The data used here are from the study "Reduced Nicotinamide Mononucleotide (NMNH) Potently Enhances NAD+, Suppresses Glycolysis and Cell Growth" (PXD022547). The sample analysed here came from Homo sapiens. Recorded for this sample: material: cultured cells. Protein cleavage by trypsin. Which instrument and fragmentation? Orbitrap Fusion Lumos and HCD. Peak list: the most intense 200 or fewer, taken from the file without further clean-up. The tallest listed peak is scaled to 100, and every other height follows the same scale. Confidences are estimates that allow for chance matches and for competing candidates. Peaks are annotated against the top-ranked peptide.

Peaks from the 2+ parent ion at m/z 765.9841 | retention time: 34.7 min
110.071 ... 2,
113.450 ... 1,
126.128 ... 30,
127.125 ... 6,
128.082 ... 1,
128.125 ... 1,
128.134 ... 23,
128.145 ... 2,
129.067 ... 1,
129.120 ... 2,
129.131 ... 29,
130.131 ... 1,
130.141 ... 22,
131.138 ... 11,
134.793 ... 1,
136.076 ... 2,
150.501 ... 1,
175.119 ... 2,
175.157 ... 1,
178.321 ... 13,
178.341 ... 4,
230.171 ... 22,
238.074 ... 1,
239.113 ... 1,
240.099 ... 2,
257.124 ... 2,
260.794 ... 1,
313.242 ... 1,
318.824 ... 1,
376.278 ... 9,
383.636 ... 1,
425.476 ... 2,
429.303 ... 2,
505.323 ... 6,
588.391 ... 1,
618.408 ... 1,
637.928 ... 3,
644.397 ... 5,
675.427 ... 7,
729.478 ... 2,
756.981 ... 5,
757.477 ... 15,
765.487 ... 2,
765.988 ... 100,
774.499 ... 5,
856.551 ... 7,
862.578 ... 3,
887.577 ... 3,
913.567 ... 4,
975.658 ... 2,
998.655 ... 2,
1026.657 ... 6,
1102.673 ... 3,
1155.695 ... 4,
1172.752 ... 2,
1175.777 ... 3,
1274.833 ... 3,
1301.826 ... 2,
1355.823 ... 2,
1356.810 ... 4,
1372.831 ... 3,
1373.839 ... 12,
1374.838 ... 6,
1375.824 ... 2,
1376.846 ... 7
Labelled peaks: 126.13 tag reporter, 127.13 tag reporter, 128.13 tag reporter, 128.13 tag reporter, 129.13 tag reporter, 130.13 tag reporter, 130.14 tag reporter, 131.14 tag reporter, 230.17 whole tag, 239.11 b2-H2O, 240.10 b2-NH3, 257.12 b2, 376.28 y1, 505.32 y2, 588.39 y6++, 637.93 y7++, 756.98 precursor-H2O++, 757.48 precursor-NH3++, 765.99 precursor++, 862.58 y3, 975.66 y4, 998.66 a7, 1026.66 b7, 1155.70 b8, 1175.78 y6, 1274.83 y7
Shortlist:
  QQVSLLK(tmt)EK(tmt)	99%
Calculated monoisotopic mass: 1529.9547 Da; Explained intensity: 72%; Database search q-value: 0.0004; Protein: Aminoacyl tRNA synthase complex-interacting multifunctional protein 1 (AIMP1, Q12904); Location: 27-35; Taxon: Homo sapiens; Precursor neutral mass: 1529.954 Da; Order not fixed by the main ion series: S4-L5